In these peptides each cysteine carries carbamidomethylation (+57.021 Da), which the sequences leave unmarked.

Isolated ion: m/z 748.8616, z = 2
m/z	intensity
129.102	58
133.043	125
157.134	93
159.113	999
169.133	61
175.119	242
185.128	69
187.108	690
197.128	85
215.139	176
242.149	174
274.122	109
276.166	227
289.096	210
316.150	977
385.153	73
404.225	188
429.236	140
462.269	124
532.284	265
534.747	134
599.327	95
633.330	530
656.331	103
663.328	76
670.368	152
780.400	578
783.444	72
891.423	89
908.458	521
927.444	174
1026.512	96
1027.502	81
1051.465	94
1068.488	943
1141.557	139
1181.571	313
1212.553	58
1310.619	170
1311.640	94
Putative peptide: SVEICQFTQQTR (confidence 0.99)
Calculated mass: 1495.7089 Da
Precursor error: -0.2 ppm
Intensity explained: 79%
From protein: Enterobactin synthase component E (entE, Q8XBV3)
Protein positions: 214-225
Species: Escherichia coli
Measured neutral mass: 1495.709 Da
Peak identities:
ion	m/z
Imm-C(cam)	133.043
a2+	159.113
y1+	175.119
b2+	187.108
internal-IC	274.122
y2+	276.166
internal-CQ	289.096
b3+	316.150
y3+	404.225
b4+	429.236
y4+	532.284
y8++	534.747
y5+	633.330
y6+	780.400
y7-NH3+	891.423
y7+	908.458
y8-NH3+	1051.465
y8+	1068.488
y9+	1181.571
y10+	1310.619
Probably mixed in: ALGLNDELAHSSIR, 2+, precursor 748.40. Ions: b2+ 185.128, b3+ 242.149, y4+ 462.269, y5+ 599.327, y7+ 783.444, y10+ 1141.557

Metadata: Sample organism: Escherichia coli. SDT lysis at 95 °C, FASP tryptic digestion; 400 ng peptides on a C18 precolumn and 50 cm PepMap C18 EASY-Spray column, 140 min gradient, Q Exactive Plus, MS1 resolution 70,000. The sample: strain: K-12; material: cell pellet; medium: M9 minimal medium with glucose. The protease here was trypsin. The spectra come from Q Exactive Plus, and fragmentation was by HCD.